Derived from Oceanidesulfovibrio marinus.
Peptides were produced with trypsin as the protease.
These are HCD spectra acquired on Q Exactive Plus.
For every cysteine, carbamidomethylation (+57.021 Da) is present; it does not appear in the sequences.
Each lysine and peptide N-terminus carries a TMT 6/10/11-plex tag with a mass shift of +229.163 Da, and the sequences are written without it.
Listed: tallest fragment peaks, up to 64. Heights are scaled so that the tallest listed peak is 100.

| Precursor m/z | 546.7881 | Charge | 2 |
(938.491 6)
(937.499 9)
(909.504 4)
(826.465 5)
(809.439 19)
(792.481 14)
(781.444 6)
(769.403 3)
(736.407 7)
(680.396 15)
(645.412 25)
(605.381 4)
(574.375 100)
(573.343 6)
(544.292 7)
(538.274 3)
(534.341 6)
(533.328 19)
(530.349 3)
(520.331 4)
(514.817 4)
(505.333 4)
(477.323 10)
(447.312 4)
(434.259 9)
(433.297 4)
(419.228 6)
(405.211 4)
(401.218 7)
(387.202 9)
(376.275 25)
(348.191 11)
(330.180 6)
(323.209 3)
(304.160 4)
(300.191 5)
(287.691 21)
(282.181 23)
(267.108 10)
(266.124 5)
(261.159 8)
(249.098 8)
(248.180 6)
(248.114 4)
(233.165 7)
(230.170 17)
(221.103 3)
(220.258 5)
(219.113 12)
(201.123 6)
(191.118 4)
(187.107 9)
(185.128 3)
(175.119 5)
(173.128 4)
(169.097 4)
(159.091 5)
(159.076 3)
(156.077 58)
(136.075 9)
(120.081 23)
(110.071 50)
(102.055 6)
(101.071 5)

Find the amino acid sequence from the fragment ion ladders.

The neutral mass of the precursor (m/z 546.7881, 2+) is 1091.562 Da.

Take a proton (1.007) as the start and read the b series from the N-terminus:
b2 434.259: +433.252 = possibly F + G, after taking off the terminal +229.16
b3 533.328: +99.069 = V
b4 680.396: +147.068 = F
b5 809.439: +129.043 = E
b6 937.499: +128.060 = Q
From the last b ion to the whole peptide (MH+ - H2O): 137.06 = H

Together the steps give (433.252 Da)VFEQH, with each open stretch written as its mass.

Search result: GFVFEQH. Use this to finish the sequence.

433.252 = (tmt)-GF (calculated 433.253)
Its calculated mass is 1091.560 Da, and the precursor gives 1091.562.

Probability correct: 0.95
Labelled peaks:
m/z 156.08: y1
m/z 434.26: b2
m/z 533.33: b3
m/z 680.40: b4
m/z 809.44: b5
m/z 937.50: b6
m/z 266.12: y2-H2O
m/z 267.11: y2-NH3
m/z 505.33: a3
m/z 781.44: a5
m/z 909.50: a6
m/z 538.27: parent-NH3 2+
m/z 101.07: imm(Q)
m/z 102.06: imm(E)
m/z 110.07: imm(H)
m/z 120.08: imm(F)
m/z 230.17: whole tag